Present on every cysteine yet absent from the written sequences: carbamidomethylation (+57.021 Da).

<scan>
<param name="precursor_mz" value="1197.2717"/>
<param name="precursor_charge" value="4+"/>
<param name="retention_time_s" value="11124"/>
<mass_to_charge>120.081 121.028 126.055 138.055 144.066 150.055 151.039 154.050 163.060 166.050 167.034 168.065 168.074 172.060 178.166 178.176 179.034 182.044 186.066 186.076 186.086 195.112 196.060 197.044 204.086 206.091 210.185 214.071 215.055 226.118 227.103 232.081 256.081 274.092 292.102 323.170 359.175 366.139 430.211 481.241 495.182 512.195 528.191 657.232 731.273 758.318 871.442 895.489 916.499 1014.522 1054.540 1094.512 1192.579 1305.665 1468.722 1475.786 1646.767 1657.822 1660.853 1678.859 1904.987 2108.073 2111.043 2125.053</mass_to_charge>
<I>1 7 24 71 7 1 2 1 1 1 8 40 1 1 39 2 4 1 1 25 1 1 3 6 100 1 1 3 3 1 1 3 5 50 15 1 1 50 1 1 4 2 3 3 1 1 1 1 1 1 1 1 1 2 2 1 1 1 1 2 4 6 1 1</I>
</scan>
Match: LMNAPLYLAEWQNITK, glycosylated (about 2880 Da of glycan, composition uncertain), taking the precursor as the M+1 isotope peak
Estimated probability: 90%
Precursor neutral mass: 4785.058 Da
Ion assignments: {"HexNAc fragment": 138.055, "HexNAc fragment": 144.066, "HexNAc-2H2O": 168.065, "HexNAc-H2O": 186.076, "internal NA": 186.086, "HexNAc": 204.086, "b3": 359.175, "HexHexNAc": 366.139, "b4": 430.211, "Hex2HexNAc": 528.191, "b8": 916.499, "Y1++": 1054.540, "y12": 1475.786, "b14": 1657.822, "y14": 1660.853, "Y0": 1904.987, "Y1": 2108.073}

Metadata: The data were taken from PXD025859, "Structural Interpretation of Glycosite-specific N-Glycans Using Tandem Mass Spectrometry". Sample details: organism: Mus musculus; material: brain; treatment: untreated; extract: C18 desalting, MAX then HILIC glycopeptide enrichment. Proteins were proteolysed with trypsin. Data were collected with HCD fragmentation on Orbitrap Fusion Lumos.